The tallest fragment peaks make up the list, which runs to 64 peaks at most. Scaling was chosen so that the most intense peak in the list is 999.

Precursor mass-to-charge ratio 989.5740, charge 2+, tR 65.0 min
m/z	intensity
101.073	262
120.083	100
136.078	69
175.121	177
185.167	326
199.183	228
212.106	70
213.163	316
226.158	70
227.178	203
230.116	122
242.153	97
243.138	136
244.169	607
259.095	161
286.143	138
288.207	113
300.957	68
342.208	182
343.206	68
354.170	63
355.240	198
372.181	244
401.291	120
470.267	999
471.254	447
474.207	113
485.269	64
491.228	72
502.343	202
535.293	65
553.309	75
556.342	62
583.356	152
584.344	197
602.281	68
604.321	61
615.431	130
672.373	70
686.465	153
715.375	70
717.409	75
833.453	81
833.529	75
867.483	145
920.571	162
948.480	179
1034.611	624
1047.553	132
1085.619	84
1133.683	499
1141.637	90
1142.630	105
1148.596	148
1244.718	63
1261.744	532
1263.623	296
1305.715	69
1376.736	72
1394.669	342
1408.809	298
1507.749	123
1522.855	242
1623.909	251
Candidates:
1) ILQTNFQVNSFALTLLR	0.99
Chemical formula: C91H148N24O25; Monoisotopic mass: 1977.1047 Da; Precursor mass error: +14.5 ppm; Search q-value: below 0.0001; Measured neutral mass: 1977.133 Da
Fragment annotation:
101.073  imm Q
120.083  imm F
175.121  y(1)
199.183  a(2)
227.178  b(2)
288.207  y(2)
355.240  b(3)
401.291  y(3)
491.228  QTNF internal
502.343  y(4)
553.309  b(5)-NH3
615.431  y(5)
686.465  y(6)
717.409  b(6)
833.529  y(7)
867.483  y(15)-H2O++
920.571  y(8)
1034.611  y(9)
1133.683  y(10)
1244.718  y(11)-NH3
1261.744  y(11)
1408.809  y(12)
1522.855  y(13)
1623.909  y(14)

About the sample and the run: Conditions of this sample: material: bacterial cells; medium: meat simulation medium; time: exponential growth phase. The digesting enzyme was trypsin. Precursors were fragmented using HCD; instrument: Q Exactive HF-X.